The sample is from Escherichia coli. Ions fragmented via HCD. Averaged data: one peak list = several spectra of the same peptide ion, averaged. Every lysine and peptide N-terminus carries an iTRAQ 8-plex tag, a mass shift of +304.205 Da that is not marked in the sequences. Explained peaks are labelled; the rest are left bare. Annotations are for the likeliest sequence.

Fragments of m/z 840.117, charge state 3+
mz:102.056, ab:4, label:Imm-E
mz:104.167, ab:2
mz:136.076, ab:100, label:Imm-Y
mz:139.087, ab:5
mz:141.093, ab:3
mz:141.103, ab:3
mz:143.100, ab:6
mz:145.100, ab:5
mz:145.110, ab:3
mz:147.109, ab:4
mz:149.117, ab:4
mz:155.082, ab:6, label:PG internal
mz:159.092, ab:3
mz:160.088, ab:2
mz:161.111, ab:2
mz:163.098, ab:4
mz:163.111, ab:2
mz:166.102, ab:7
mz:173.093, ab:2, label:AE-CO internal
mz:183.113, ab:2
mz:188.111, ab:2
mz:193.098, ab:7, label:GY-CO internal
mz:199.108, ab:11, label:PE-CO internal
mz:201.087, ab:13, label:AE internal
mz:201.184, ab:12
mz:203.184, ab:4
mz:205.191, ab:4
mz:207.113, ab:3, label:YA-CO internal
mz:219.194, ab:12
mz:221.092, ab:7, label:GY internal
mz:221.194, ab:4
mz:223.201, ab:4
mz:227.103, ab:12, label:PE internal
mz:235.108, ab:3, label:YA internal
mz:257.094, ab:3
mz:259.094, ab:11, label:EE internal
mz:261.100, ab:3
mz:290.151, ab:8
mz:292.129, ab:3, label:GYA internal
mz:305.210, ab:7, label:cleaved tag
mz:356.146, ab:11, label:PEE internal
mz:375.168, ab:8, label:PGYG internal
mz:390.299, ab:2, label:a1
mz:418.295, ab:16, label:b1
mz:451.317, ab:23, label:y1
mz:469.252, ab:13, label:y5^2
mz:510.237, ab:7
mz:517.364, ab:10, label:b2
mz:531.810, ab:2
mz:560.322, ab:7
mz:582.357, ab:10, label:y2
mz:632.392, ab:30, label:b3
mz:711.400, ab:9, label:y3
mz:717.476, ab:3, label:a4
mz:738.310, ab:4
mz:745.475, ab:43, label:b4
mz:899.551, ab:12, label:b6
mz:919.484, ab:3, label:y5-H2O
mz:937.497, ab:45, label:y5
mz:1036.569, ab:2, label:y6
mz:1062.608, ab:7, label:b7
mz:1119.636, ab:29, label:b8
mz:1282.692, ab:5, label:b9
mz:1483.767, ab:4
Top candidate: LVDLPGYGYAEVPEEMK [0.99]
Explained intensity: 78%
Bond coverage: 13 of 16